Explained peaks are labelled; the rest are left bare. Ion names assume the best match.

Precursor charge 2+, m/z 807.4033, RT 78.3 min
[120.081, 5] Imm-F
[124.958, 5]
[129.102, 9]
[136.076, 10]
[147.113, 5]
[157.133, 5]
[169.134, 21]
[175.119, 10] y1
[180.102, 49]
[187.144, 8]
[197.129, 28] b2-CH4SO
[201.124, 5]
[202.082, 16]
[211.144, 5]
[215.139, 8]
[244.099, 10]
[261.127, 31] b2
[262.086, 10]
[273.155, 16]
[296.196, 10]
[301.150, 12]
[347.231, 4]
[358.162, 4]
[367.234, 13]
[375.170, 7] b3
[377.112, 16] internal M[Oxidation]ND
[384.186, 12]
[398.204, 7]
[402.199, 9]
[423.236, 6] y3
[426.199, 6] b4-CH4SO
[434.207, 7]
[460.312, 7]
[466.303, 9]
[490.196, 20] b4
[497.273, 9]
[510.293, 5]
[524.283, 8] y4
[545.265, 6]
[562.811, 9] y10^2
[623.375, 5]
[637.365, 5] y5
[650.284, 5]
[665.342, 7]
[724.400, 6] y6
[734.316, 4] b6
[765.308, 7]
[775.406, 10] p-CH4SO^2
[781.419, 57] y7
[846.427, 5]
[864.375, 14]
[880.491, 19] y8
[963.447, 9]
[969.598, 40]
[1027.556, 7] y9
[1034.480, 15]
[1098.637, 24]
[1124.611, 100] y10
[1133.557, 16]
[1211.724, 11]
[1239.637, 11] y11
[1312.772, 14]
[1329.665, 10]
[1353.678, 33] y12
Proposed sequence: IM[Oxidation]NDPFVGSLTFTR, 0.99
PTMs: oxidation on M2 | Chemical formula: C72H112N18O22S | Monoisotopic mass: 1612.7919 Da | Mass error: +0.1 ppm | Intensity explained: 46% | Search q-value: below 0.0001 | Species: Paracoccus denitrificans | Stretches of unproven order: I1-M2, F12-T13
Apparently also in the isolation window: SGGVTIEPEIAVITVK [z=2] - y1 147.113, b3 202.082, b4 301.150, y3 347.231, b5 402.199, y4 460.312, y9 969.598, y10 1098.637, y11 1211.724, y12 1312.772

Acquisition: Sampled organism(s): Paracoccus denitrificans SD1. Recorded for this sample: material: cells. The proteins underwent trypsin digestion. Instrument: Orbitrap Exploris 480 (fragmentation by HCD).